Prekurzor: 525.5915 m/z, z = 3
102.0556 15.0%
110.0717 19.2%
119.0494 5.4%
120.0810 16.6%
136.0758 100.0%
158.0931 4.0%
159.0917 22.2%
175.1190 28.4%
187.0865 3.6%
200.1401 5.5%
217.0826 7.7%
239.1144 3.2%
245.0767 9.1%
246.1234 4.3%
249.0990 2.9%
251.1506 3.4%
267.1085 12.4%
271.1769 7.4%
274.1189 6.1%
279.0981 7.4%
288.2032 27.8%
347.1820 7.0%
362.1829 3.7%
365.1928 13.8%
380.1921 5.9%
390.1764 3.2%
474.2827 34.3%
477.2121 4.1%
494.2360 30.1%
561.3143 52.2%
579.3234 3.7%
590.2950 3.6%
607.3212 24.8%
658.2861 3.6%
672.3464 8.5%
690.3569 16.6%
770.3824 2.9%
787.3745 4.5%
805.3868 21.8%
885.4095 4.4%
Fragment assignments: imm(Y) (136.0758), y4 (561.3143), y3 (474.2827), b4 (494.2360), y1 (175.1190), y2 (288.2032), b5 (607.3212), imm(W) (159.0917), y6 (805.3868), imm(H) (110.0717), y5 (690.3569), imm(E) (102.0556), b3 (365.1928), internal HE (267.1085), internal DE (245.0767), y5-H2O (672.3464), internal ES (217.0826), y2-NH3 (271.1769), internal YD (279.0981), b3-H2O (347.1820), internal SW (274.1189), internal LHE (380.1921), a2 (200.1401), y6-H2O (787.3745), b7 (885.4095), internal SW-CO (246.1234), b4-NH3 (477.2121), y1-NH3 (158.0931), internal LHE-H2O (362.1829), a5 (579.3234), b5-NH3 (590.2950), internal LH (251.1506), internal HE-CO (239.1144), b6 (770.3824), internal HE-H2O (249.0990)
Best candidate: NLHELYDESWLR
Probability: 99%
Elemental formula: C71H103N19O22 | Error: +0.1 ppm | Intensity explained: 94% | Source protein: Type II methyltransferase M1.BsuMI (ydiO, O34939)

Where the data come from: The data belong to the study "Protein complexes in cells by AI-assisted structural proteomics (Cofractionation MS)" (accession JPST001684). This sample is of Bacillus subtilis subsp. subtilis str. 168 origin. Recorded for this sample: strain: 168. Peptides were produced with trypsin as the protease. Instrument used: Q Exactive.